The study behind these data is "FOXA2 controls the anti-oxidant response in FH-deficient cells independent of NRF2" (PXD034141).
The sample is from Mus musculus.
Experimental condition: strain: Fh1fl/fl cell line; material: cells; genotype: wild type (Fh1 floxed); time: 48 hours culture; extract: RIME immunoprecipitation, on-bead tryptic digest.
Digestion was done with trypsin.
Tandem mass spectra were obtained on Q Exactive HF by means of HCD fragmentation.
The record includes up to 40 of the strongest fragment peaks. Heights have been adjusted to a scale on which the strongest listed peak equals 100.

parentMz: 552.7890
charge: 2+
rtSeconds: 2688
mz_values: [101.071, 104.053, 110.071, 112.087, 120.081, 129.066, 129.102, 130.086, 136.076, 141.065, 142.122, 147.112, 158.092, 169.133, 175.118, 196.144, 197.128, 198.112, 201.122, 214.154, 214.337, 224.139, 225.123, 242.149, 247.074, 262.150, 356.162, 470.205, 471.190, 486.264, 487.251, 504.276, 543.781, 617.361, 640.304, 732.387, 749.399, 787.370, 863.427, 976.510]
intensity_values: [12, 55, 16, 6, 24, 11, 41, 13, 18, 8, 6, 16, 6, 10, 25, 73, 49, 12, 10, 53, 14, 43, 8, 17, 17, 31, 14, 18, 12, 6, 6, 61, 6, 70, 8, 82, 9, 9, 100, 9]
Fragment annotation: 175.118 -> y1, 262.150 -> y2, 504.276 -> y3, 617.361 -> y4, 732.387 -> y5, 863.427 -> y6, 976.510 -> y7, 242.149 -> b2, 158.092 -> y1-NH3, 486.264 -> y3-H2O, 487.251 -> y3-NH3, 224.139 -> b2-H2O, 225.123 -> b2-NH3, 356.162 -> b3-NH3, 470.205 -> b4-H2O, 471.190 -> b4-NH3, 101.071 -> a1, 214.154 -> a2, 543.781 -> prec-H2O++, 247.074 -> int(MD), 104.053 -> immonium M, 112.087 -> immonium R-NH3
Call: QLMDIK(+114.03)SR
Est. probability: 90%
Theoretical neutral mass: 1103.5645 Da | Error: -0.9 ppm | Share of listed intensity explained: 66% | Bonds covered: 7 of 7 | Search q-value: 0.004 | Taxon: Mus musculus | Precursor neutral mass: 1103.563 Da | Residues the ladder does not order: none